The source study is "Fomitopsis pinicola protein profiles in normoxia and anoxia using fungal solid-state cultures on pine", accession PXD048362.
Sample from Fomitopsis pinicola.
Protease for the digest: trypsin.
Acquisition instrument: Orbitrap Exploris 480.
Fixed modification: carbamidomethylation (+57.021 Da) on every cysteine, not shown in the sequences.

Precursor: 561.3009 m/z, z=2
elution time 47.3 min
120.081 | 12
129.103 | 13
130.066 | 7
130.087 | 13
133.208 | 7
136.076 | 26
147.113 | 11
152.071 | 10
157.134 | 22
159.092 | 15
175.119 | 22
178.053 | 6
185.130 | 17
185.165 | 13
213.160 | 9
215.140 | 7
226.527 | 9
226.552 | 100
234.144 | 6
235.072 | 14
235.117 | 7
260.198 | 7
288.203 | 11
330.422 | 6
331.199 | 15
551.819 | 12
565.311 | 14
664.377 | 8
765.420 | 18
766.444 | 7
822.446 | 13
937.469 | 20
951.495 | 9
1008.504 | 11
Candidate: LADGTVGVFSR, 0.99
Modified residues: none
Calculated mass: 1120.5877 Da
Bonds covered: 7 of 10
Measured neutral mass: 1120.587 Da
Matched peaks: immonium F (120.081); a2 (157.134); y1 (175.119); b2 (185.130); y5 (565.311); y6 (664.377); y7 (765.420); y8 (822.446); y9 (937.469); y10 (1008.504)